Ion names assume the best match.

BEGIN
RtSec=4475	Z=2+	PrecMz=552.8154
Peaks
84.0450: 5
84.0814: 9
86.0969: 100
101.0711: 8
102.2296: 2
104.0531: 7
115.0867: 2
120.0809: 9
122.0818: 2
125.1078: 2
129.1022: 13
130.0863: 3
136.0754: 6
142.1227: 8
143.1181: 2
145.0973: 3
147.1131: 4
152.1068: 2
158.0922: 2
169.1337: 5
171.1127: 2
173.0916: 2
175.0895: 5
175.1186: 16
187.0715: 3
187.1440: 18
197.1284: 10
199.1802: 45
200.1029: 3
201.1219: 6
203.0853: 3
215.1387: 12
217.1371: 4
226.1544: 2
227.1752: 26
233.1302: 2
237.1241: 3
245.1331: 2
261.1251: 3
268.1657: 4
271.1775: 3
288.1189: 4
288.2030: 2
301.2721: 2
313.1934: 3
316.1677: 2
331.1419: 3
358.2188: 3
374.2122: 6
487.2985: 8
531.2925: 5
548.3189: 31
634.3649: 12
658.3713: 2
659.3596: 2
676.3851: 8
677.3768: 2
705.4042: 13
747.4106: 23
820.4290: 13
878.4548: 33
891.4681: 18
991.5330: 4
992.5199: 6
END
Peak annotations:
y1	175.1186
y2	288.2030
y4	548.3189
y5	676.3851
y6	747.4106
y6^2	374.2122
y7	878.4548
y8	991.5330
b2	227.1752
b3	358.2188
y1-17	158.0922
y2-17	271.1775
y4-17	531.2925
y5-17	659.3596
a2	199.1802
int(MA-28)	175.0895
int(AQ)	200.1029
int(MA)	203.0853
int(LM-28)	217.1371
int(PY-28)	233.1302
int(LM)	245.1331
int(PY)	261.1251
int(LMA)	316.1677
int(MAQ)	331.1419
immonium Q-17	84.0450
immonium L/I	86.0969
immonium Q	101.0711
immonium M	104.0531
immonium Y	136.0754
Plausible peptides:
1. LLMAQPYIR [confident]
Modifications: none
Molecular formula: C51H85N13O12S
Intensity explained: 63%
Cleavages seen: 7 of 8
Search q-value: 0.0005
Measured neutral mass: 1103.616 Da
Residues whose order the peaks leave open: P6-Y7

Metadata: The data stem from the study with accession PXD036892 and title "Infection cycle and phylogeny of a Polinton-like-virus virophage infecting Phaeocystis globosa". Sample details: method: Q Exactive HF. Protein cleavage by trypsin. Fragmentation | HCD.